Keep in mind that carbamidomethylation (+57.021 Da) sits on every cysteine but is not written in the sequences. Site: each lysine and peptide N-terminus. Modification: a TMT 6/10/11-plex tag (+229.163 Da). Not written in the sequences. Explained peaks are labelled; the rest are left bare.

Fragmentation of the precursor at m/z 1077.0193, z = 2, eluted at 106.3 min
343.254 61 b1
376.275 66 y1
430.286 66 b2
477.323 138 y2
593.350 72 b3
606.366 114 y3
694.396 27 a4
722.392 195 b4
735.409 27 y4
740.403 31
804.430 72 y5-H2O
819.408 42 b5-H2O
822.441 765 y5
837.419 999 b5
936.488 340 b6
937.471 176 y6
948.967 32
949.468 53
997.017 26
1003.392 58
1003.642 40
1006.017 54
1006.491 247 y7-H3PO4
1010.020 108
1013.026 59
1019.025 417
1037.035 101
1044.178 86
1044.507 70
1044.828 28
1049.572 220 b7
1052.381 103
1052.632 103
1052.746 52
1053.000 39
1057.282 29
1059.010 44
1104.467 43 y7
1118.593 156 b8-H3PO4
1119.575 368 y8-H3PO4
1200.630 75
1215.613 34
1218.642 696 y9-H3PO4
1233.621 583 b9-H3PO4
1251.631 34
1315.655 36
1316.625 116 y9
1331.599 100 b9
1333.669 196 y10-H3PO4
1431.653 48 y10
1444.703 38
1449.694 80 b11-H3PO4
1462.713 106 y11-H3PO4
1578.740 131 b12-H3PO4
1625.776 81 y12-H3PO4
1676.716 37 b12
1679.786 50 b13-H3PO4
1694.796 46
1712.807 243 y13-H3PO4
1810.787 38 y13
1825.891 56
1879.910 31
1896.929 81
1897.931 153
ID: ISYEDVLS(+79.97)DSEETK - 99%
Theoretical neutral mass: 2152.0230 Da; Cleavages seen: 13 of 13; Source protein: Uncharacterized protein (PF3D7_1315500, Q8IEF9); Location: 86-99; Species: Plasmodium falciparum; Termini: one end was not made by the enzyme; Stretches of unproven order: none

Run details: Sampled organism(s): Plasmodium falciparum 3D7. Experimental condition: strain: 3D7 DiCre PP7-HA:loxP; material: schizonts (saponin-lysed parasite pellet); medium: RPMI 1640 with Albumax II in human erythrocytes; extract: SMOAC phosphopeptide enrichment, basic reversed-phase fractionation; tmt channels: vehicle (DMSO) vs rapamycin-induced PP7 disruption, 5 each; fraction: fraction 4. Peptides were produced with trypsin as the protease. Spectra were recorded on Orbitrap Eclipse using CID fragmentation.